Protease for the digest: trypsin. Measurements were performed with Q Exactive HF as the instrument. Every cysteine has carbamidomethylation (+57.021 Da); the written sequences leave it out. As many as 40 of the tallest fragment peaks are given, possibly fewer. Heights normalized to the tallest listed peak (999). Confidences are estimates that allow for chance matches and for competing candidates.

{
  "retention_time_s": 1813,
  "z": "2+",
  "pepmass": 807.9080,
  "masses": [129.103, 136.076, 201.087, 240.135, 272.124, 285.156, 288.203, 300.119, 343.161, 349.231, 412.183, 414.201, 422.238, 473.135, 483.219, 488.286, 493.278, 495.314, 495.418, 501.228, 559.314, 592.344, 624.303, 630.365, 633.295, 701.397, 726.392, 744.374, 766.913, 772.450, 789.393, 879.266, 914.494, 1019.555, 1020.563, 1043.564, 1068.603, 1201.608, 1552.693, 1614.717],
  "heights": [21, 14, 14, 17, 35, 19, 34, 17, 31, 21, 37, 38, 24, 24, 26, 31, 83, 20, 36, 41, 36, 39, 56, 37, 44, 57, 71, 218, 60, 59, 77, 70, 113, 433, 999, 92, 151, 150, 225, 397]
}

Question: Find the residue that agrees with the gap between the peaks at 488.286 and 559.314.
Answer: The residue mass of alanine (A) is 71.037, which matches the gap of 71.028.

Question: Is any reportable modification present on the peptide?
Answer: No, there is none to report.

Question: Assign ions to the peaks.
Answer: 488.29: y5, 559.31: y6, 630.37: y7, 701.40: y8, 422.24: y10^2+, 914.49: y11, 1043.56: y12, 1201.61: y14, 272.12: b3, 343.16: b4, 414.20: b5, 501.23: b6, 129.10: y1-H2O, 483.22: b6-H2O

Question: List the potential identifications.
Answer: {"AAEAASAEAAAAAAAQAAK": "99%"}

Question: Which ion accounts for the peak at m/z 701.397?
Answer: At m/z 701.397: y8, corresponding to the last 8 residues (AAAAQAAK), charge 1+.

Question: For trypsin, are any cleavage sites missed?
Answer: The peptide contains none.

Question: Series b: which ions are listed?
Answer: b3, b4, b5 and b6.